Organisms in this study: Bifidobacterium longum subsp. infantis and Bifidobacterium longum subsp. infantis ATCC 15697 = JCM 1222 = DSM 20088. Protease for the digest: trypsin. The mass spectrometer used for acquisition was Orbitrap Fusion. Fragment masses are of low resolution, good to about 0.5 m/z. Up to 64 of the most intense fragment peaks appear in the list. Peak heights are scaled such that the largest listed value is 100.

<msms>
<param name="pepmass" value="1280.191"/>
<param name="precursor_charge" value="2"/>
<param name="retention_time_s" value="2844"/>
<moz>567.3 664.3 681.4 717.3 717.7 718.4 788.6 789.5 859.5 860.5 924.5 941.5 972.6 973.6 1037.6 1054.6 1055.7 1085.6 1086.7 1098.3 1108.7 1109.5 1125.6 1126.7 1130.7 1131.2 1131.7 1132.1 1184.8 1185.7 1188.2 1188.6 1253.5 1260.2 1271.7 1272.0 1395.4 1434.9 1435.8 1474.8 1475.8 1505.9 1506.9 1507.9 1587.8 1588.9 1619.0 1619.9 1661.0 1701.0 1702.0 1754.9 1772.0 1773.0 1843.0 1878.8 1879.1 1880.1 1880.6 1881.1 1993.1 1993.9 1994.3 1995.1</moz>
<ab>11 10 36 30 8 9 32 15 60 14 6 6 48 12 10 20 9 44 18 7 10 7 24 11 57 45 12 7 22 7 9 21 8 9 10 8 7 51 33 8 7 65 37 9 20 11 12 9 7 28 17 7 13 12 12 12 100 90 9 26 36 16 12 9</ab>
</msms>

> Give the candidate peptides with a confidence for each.
ALDPVANPYLAYSVLLAAGLDGIDK
Confidence: near certain, 99%

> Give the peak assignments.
{"y18": 1879.1, "y18 M+1": 1880.1, "y15": 1505.9, "y9": 859.5, "y22++": 1130.7, "y14": 1434.9, "y10": 972.6, "y11": 1085.6, "y15 M+1": 1506.9, "y19": 1993.1, "b7": 681.4, "y14 M+1": 1435.8, "y8": 788.6, "y7": 717.3, "b16": 1701.0, "b11": 1125.6, "y12": 1184.8, "b10": 1054.6, "b15": 1587.8, "y11 M+1": 1086.7, "b16 M+1": 1702.0, "y19 M+1": 1993.9, "y8 M+1": 789.5, "y9 M+1": 860.5, "b17": 1772.0, "y10 M+1": 973.6, "y16": 1619.0, "b17 M+1": 1773.0, "b18": 1843.0, "b11 M+1": 1126.7, "b6": 567.3, "b15 M+1": 1588.9, "b7-NH3": 664.3, "b10-NH3": 1037.6, "b11-NH3": 1108.7, "y23++": 1188.2, "y16 M+1": 1619.9, "b10 M+1": 1055.7, "b14": 1474.8, "b11-NH3 M+1": 1109.5, "b17-NH3": 1754.9, "y12 M+1": 1185.7, "b14 M+1": 1475.8, "b9-NH3": 924.5, "b9": 941.5}

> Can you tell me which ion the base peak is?
What appears at m/z 1879.1 is y18, namely the last 18 residues (PYLAYSVLLAAGLDGIDK), charge 1+.